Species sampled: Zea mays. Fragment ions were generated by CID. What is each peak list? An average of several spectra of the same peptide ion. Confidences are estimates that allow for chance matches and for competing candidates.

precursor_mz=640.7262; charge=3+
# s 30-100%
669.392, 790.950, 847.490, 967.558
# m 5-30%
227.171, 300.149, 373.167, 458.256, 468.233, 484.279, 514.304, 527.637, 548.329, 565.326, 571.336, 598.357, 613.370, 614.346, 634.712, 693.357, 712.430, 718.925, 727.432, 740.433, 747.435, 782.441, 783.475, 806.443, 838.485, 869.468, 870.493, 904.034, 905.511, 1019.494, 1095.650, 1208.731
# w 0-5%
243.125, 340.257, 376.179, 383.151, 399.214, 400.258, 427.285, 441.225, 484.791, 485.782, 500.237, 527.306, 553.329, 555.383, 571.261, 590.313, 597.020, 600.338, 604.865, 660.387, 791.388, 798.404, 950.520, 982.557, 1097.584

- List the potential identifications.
  LLLSGVELKPSAVVNKPR
Match probability: 99%
Runners-up: nothing close

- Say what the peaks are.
  227.171 b2
340.257 b3
373.167 SGVE internal
399.214 GVEL internal
400.258 y3
427.285 b4
484.279 y9^2
514.304 y4
527.637 y15^3
548.329 y10^2
565.326 y16^3
604.865 b12^2
613.370 y5
634.712 p-H2O^3
660.387 y12-H2O^2
669.392 y12^2
718.925 y13^2
747.435 y14^2
782.441 y15-NH3^2
783.475 y7
790.950 y15^2
838.485 y16-H2O^2
847.490 y16^2
870.493 y8
904.034 y17^2
950.520 y9-NH3
967.558 y9
1095.650 y10